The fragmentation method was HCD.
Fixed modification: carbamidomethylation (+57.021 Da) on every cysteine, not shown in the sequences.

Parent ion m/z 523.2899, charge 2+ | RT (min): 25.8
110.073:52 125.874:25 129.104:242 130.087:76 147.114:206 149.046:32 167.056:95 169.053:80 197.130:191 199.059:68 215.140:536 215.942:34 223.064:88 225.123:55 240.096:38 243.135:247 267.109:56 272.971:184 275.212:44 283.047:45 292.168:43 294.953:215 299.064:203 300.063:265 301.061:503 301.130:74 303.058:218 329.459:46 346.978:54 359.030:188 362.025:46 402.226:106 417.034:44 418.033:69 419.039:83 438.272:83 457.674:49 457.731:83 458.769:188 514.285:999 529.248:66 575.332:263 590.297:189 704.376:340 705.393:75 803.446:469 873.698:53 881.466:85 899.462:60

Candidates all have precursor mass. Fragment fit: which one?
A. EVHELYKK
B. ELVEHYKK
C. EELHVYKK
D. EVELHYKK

Option B.

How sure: confident
Identified fragments: 147.114 y1 +K; 275.212 y2 +K; 438.272 y3 +Y; 575.332 y4 +H; 704.376 y5 +E; 803.446 y6 +V; 402.226 y6 2+; 458.769 y7 2+ +L; 243.135 b2 +EL; 899.462 b7; 129.104 y1-H2O; 130.087 y1-NH3; 225.123 b2-H2O; 590.297 b5-H2O; 215.140 a2; 514.285 precursor-H2O 2+; 267.109 int(EH); 292.168 int(YK); 301.130 int(HY); 110.073 immonium H